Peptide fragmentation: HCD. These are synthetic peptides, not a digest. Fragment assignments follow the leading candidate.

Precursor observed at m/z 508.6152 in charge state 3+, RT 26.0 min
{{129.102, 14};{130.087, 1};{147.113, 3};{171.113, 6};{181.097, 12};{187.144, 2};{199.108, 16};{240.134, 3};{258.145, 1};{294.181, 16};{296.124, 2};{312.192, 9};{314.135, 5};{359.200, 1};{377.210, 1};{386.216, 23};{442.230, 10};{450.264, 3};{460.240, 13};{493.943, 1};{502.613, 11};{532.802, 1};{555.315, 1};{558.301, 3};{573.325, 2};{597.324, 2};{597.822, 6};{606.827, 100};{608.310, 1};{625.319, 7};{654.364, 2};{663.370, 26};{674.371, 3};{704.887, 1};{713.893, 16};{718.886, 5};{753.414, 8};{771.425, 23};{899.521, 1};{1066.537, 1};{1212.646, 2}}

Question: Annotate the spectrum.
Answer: 147.113 [y_1+ +K], 460.240 [y_4+ +PSE], 573.325 [y_5+ +I], 674.371 [y_6+ +T], 771.425 [y_7+ +P], 386.216 [y_7++], 899.521 [y_8+ +K], 450.264 [y_8++], 558.301 [y_10++ +SE], 1212.646 [y_11+ +P], 606.827 [y_11++], 663.370 [y_12++ +I], 713.893 [y_13++ +T], 199.108 [b_2+ +PT], 312.192 [b_3+ +I], 625.319 [b_6+ +PSE], 753.414 [b_7+ +K], 377.210 [b_7++], 532.802 [b_10++ +PTI], 129.102 [y_1-H2O+], 130.087 [y_1-NH3+], 258.145 [y_2-H2O+], 442.230 [y_4-H2O+], 555.315 [y_5-H2O+], 597.822 [y_11-H2O++], 654.364 [y_12-H2O++], 704.887 [y_13-H2O++], 181.097 [b_2-H2O+], 294.181 [b_3-H2O+], 171.113 [a_2+], 597.324 [a_6+], 502.613 [p-H2O+++], 296.124 [int. PSE-H2O], 314.135 [int. PSE]

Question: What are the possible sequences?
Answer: PTIPSEKPTIPSEK
ID confidence: 99%

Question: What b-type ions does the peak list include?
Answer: b2, b3, b6, b7 and b10.

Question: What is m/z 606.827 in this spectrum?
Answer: m/z 606.827: y_11++, the last 11 residues (PSEKPTIPSEK), charge 2+.